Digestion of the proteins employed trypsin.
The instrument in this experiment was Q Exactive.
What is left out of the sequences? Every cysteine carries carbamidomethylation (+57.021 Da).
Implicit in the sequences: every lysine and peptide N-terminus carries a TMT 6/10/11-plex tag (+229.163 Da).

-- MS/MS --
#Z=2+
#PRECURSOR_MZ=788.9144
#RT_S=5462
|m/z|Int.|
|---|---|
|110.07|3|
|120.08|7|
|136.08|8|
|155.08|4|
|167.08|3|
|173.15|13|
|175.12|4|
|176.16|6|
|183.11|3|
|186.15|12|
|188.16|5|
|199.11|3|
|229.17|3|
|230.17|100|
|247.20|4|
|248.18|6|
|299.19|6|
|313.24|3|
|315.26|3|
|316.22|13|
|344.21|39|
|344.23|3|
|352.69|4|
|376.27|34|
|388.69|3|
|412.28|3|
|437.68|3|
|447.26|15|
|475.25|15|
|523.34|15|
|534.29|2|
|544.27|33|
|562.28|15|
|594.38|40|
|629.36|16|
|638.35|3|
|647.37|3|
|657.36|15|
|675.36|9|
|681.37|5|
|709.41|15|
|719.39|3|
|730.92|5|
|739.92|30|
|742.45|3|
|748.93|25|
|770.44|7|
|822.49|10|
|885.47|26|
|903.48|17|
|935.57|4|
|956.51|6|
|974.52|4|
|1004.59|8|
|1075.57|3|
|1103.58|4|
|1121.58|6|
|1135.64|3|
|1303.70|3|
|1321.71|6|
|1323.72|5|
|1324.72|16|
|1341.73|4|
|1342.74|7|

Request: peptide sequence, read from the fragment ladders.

Neutral precursor mass: 1575.814 Da, from m/z 788.9144 at charge 2+.

y series, read from the C-terminus, beginning at water plus a proton (19.018):
y1 376.27: +357.25 = K(+229.16)
y2 523.34: +147.07 = F
y3 594.38: +71.04 = A
y4 709.41: +115.03 = D
y5 822.49: +113.08 = L/I
y6 935.57: +113.08 = L/I
Whole peptide (MH+) minus the last y ion: 641.25 = a gap that this step does not resolve

b series, N-terminal residue first, counted from a proton (1.007):
b1 344.21: +343.20 = N with the terminal +229.16
b2 475.25: +131.04 = M

Between the cleavages of b 475.25 and y 935.57, by the precursor mass: 167.01 = S(+79.97)

It matches NMS(+79.97)IIDAFK, which is 1575.814 Da by calculation. The mass differences alone cannot distinguish L from I.

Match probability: 0.99
Interpreted peaks: 376.27: y1, 523.34: y2, 594.38: y3, 709.41: y4, 822.49: y5, 935.57: y6, 344.21: b1, 475.25: b2, 1004.59: y7-H3PO4, 1135.64: y8-H3PO4, 544.27: b3-H3PO4, 657.36: b4-H3PO4, 770.44: b5-H3PO4, 885.47: b6-H3PO4, 956.51: b7-H3PO4, 1103.58: b8-H3PO4, 316.22: a1, 447.26: a2, 739.92: parent-H3PO4++, 120.08: imm. F, 230.17: tag ion